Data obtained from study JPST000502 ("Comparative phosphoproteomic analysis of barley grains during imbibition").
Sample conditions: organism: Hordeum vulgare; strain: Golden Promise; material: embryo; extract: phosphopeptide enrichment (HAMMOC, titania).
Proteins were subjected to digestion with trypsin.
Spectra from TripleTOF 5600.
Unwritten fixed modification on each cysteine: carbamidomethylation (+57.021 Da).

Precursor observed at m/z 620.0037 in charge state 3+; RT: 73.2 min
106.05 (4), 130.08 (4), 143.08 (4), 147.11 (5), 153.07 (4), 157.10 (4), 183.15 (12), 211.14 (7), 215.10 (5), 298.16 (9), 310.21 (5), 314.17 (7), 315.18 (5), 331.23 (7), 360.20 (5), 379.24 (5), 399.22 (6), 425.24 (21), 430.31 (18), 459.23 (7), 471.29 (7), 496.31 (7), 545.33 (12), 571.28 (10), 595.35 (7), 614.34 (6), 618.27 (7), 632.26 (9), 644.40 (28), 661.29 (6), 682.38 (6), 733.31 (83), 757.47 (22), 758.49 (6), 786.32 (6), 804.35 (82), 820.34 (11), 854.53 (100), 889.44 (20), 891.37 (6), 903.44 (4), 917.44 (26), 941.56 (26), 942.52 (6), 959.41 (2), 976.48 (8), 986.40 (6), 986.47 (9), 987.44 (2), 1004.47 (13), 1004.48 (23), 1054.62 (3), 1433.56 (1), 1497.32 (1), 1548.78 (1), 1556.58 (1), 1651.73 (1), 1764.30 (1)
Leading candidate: TGRESSDALSPLVDVALK
Confidence: almost certain
Modified residues: none
Monoisotopic mass: 1856.9844 Da
Precursor mass error: +2.6 ppm
Share of listed intensity explained: 73%
Cleavages seen: 11 of 17
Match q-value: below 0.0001
Precursor neutral mass: 1856.989 Da
Peaks accounted for: y1 = 147.11; internal PL-CO = 183.15; internal PL = 211.14; internal VD = 215.10; b3 = 315.18; y3 = 331.23; y7++ = 379.24; internal DVAL = 399.22; internal PLVD = 425.24; y4 = 430.31; y9++ = 471.29; y5 = 545.33; parent-NH3+++ = 614.34; y6 = 644.40; b7 = 733.31; y7 = 757.47; b8 = 804.35; y8 = 854.53; a9 = 889.44; b9 = 917.44; y9 = 941.56; b10-H2O = 986.47; b10-NH3 = 987.44; b10 = 1004.47